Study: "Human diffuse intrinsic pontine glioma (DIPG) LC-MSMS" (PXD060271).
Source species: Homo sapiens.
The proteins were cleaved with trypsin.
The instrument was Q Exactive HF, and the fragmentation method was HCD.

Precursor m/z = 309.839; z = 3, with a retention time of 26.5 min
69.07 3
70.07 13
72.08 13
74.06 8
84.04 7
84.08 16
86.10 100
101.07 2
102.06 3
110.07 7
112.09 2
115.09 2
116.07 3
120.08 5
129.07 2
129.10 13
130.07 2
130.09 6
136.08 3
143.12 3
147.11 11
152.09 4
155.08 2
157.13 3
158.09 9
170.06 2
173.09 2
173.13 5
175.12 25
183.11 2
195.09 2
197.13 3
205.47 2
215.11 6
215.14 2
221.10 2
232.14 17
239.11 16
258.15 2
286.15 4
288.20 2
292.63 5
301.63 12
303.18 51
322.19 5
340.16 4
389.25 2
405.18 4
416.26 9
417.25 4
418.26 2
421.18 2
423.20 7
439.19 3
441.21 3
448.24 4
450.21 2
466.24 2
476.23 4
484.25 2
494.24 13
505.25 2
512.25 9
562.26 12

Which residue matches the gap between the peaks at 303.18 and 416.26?
Here the gap is 113.08, a match for leucine or isoleucine (L/I) with its residue mass of 113.08.

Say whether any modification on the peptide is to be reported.
Nope.

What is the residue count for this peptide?
Length: 9 residues.

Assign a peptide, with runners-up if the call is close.
THTTALAGR
Confidence: near certain, 99%

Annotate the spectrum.
74.06: a1+
86.10: imm. L/I
101.07: internal-AG-CO
110.07: imm. H
112.09: imm. R-NH3
129.07: internal-AG
152.09: y3++
155.08: internal-TA-H2O
158.09: y1-NH3+
173.09: internal-TA
175.12: y1+
215.11: y2-NH3+
221.10: b2-H2O+
232.14: y2+
239.11: b2+
286.15: y3-NH3+
303.18: y3+
340.16: b3+
416.26: y4+
423.20: b4-H2O+
441.21: b4+
484.25: a5+
494.24: b5-H2O+
512.25: b5+

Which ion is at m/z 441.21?
You are looking at b4+ at m/z 441.21, which corresponds to the first 4 residues (THTT), charge 1+.

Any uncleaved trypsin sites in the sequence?
No site was missed.

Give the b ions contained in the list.
b2, b3, b4 and b5.